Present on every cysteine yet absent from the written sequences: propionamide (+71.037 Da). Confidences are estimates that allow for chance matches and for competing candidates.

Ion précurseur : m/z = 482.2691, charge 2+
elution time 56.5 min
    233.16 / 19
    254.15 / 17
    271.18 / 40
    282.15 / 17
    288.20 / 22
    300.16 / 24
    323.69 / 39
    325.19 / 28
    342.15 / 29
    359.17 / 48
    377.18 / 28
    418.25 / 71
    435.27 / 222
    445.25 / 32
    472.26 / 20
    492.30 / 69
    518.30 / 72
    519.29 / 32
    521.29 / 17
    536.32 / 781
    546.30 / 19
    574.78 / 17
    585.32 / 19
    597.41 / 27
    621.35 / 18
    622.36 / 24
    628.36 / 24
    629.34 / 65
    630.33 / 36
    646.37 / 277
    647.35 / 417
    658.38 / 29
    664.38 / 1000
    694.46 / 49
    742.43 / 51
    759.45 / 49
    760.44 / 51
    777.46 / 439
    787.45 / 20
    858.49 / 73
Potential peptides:
1) DALQTFIR (99%)
PTMs: none; Calculated mass: 962.5185 Da; From protein: Calcium-dependent secretion activator 1 (CADPS, Q9ULU8); Protein positions: 1072-1079; Peptide ends: one end was not made by the enzyme; Residues the ladder does not order: D1-A2, I7-R8
Annotated peaks: 664.38 = y(5), 536.32 = y(4), 777.46 = y(6), 647.35 = y(5)-NH3, 646.37 = y(5)-H2O, 435.27 = y(3), 518.30 = y(4)-H2O, 418.25 = y(3)-NH3, 760.44 = y(6)-NH3, 759.45 = y(6)-H2O, 359.17 = internal QTF-H2O, 271.18 = y(2)-NH3, 323.69 = y(5)-H2O++, 377.18 = internal QTF, 300.16 = b(3), 288.20 = y(2), 282.15 = b(3)-H2O

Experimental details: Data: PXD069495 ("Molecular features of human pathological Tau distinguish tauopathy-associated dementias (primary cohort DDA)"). The biological material was derived from Homo sapiens. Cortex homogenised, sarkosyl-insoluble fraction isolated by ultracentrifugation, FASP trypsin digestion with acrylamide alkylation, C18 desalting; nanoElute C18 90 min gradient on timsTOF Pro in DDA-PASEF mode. The sample: material: cerebral cortex; clinical group: Alzheimer disease; extract: sarkosyl-insoluble fraction. Protease: trypsin. These spectra were measured on timsTOF Pro.